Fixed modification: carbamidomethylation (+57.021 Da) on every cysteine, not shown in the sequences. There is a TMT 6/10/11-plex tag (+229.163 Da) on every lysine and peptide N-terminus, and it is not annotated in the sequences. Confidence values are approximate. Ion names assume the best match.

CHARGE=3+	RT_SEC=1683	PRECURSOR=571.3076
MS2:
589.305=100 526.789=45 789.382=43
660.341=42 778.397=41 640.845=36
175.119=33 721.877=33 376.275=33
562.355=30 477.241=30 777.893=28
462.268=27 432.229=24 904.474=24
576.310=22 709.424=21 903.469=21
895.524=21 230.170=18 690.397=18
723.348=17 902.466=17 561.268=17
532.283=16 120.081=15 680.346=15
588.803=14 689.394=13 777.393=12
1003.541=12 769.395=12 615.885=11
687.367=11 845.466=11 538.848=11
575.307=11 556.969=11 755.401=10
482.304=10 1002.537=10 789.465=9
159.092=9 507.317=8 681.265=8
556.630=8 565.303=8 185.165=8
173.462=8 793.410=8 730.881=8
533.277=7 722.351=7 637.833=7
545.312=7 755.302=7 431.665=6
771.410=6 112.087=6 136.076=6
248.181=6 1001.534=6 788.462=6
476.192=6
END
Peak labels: none
Plausible peptides: unassigned

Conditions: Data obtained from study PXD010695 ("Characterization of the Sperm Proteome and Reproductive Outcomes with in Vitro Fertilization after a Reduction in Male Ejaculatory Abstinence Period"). The sample derives from Homo sapiens. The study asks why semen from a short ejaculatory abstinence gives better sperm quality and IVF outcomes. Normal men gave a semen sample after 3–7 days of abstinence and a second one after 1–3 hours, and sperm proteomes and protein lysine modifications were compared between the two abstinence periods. Conditions of this sample: material: sperm from semen; clinical group: normal. Protein digestion was performed with trypsin. The instrument was Orbitrap Fusion, and the fragmentation method was HCD.